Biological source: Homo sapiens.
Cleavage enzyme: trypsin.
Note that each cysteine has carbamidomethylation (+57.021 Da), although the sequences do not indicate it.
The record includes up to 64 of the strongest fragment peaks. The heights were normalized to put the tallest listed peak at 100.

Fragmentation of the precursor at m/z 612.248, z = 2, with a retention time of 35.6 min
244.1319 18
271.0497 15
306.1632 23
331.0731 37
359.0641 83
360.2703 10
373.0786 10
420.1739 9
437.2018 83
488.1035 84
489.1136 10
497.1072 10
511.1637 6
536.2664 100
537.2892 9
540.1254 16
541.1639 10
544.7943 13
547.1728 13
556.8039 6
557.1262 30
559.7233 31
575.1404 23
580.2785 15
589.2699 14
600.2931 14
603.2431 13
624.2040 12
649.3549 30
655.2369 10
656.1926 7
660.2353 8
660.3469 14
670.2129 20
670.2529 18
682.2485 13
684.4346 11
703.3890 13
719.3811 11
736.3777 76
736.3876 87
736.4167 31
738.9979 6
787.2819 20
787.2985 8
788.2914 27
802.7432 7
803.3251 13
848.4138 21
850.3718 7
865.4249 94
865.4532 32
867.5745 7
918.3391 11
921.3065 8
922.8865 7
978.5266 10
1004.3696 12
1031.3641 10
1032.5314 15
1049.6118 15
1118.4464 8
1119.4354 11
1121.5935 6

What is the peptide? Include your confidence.
DY[Phospho]ESLVMMR
Estimated confidence: almost certain

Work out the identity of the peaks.
306.1632: y2, 331.0731: a2, 359.0641: b2, 373.0786: internal Y[Phospho]E, 420.1739: y3-NH3, 437.2018: y3, 488.1035: b3, 536.2664: y4, 557.1262: b4-H2O, 575.1404: b4, 603.2431: precursor-H2O^2+, 649.3549: y5, 670.2129: b5-H2O, 736.3876: y6, 787.2985: b6, 848.4138: y7-NH3, 865.4249: y7, 918.3391: b7, 1031.3641: b8-H2O